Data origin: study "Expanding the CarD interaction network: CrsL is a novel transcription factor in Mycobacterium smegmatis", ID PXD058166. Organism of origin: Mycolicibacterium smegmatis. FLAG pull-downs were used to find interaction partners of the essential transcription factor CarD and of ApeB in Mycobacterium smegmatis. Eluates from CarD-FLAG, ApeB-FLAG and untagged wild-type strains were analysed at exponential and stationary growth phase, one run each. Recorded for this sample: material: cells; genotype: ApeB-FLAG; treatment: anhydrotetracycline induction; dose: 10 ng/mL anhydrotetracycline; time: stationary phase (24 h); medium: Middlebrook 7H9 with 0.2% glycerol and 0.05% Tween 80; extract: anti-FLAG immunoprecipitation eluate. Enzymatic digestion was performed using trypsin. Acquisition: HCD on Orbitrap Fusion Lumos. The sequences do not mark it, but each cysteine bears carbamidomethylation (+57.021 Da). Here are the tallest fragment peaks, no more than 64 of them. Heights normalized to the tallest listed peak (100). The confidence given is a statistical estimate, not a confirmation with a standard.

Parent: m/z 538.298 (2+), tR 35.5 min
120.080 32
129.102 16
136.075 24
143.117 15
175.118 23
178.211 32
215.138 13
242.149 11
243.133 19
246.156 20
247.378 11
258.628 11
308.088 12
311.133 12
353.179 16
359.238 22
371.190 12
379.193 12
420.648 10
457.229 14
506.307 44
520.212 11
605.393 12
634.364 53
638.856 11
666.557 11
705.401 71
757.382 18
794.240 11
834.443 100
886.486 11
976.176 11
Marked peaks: {"175.118": "y1 +R", "246.156": "y2 +A", "359.238": "y3 +I", "506.307": "y4 +F", "634.364": "y5 +Q", "705.401": "y6 +A", "834.443": "y7 +E", "242.149": "b3 +AGI", "371.190": "b4 +E", "353.179": "b4-H2O", "215.138": "int IE-CO", "243.133": "int IE", "120.080": "immonium F"}
Likeliest peptide: AGIEAQFIAR
ID confidence: 0.99
Not ruled out: nothing close
Calculated monoisotopic mass: 1074.5822 Da | Share of listed intensity explained: 62% | Cleavages seen: 7 of 9 | Measured neutral mass: 1074.581 Da | Order not fixed by the main ion series: A1-I3